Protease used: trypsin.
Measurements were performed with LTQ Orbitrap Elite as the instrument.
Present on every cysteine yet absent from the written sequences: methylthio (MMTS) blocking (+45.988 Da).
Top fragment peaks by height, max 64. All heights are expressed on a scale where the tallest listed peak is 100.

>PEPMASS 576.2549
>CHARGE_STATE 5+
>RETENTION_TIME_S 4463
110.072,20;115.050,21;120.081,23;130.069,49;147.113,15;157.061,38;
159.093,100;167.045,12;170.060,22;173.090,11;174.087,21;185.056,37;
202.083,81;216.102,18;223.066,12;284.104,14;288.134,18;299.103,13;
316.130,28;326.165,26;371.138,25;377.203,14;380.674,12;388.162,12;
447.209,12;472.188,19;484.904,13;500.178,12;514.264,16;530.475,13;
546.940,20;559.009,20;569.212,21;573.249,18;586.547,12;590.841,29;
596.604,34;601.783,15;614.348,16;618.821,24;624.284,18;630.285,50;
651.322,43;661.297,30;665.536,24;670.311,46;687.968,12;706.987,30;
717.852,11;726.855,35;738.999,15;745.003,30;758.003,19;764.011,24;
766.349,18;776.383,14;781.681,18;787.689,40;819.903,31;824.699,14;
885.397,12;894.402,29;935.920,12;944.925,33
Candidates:
  SNWEAGNTFTCSVLHEGLHN[Ammonia-loss]HHTEK	70%
Peaks accounted for: Imm-H (110.072), Imm-F (120.081), y2-NH3 2+ (130.069), y1 (147.113), Imm-W (159.093), a2 (174.087), b2-NH3 (185.056), b2 (202.083), internal WE-CO (288.134), internal WE (316.130), y5 2+ (326.165), b3-NH3 (371.138), y3 (377.203), b3 (388.162), b4-NH3 (500.178), y4 (514.264), y16 3+ (624.284), y5 (651.322), y18 3+ (706.987), y12 2+ (717.852), y19 3+ (745.003), y20 3+ (764.011), y21 3+ (787.689), y7 (885.397), y16 2+ (935.920)